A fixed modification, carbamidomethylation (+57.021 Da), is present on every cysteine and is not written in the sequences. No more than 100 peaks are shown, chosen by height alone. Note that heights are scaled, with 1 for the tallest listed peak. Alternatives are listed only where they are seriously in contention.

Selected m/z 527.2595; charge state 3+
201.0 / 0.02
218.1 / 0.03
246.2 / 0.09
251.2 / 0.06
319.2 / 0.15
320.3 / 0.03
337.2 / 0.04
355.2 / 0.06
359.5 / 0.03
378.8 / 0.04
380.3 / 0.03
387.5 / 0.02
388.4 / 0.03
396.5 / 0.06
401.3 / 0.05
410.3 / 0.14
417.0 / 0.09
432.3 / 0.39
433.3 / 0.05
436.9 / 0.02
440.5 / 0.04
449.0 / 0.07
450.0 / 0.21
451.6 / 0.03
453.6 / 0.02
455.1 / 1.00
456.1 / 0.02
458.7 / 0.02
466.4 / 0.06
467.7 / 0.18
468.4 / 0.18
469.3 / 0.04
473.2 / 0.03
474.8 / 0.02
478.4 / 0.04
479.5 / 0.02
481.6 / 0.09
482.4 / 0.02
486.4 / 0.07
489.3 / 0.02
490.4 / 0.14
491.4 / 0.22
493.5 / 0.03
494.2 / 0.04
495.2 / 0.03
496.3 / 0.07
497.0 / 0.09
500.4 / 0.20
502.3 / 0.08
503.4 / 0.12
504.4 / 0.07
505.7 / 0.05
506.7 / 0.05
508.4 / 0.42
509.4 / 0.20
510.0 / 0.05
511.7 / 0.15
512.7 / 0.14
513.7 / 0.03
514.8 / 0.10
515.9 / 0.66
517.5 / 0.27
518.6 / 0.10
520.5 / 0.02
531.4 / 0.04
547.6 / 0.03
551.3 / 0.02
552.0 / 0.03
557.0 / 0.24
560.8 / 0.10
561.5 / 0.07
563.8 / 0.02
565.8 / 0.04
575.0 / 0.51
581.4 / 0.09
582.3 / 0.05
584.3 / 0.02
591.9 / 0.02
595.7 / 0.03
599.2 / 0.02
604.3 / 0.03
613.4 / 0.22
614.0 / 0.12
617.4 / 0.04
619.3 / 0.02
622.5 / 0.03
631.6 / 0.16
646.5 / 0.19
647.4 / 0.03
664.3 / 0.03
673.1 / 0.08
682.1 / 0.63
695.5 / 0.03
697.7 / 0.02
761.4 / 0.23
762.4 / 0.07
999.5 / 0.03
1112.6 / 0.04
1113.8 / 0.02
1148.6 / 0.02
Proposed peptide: GCHLLTHDDVIGSR 99%
Modifications: only the fixed ones | Calculated mass: 1578.7573 Da | Mass error: -0.4 ppm | Cleavages seen: 11 of 13 | Neutral mass: 1578.757 Da
Ions assigned:
218.1 → b2
319.2 → y3
337.2 → b3-H2O
355.2 → b3
410.3 → b7++
432.3 → y4
433.3 → y4 M+1
450.0 → y8++
455.1 → y12+++
467.7 → b8++
491.4 → y9-H2O++
500.4 → y9++
508.4 → y13+++
531.4 → y5
557.0 → y10++
575.0 → b10++
581.4 → b5
613.4 → y11++
631.6 → b11++
646.5 → y6
647.4 → y6 M+1
682.1 → y12++
761.4 → y7
762.4 → y7 M+1
999.5 → y9
1112.6 → y10
1148.6 → b10

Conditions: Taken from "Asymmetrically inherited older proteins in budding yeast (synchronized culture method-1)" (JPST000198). Sample source (organism): Saccharomyces cerevisiae. Experimental condition: material: daughter cells; treatment: alpha-factor synchronization; time: one cell cycle after G1 release; fraction: fraction 13. The sample was digested using trypsin. These spectra were measured on LTQ Orbitrap. MS2 resolution: low (0.5 m/z tolerance).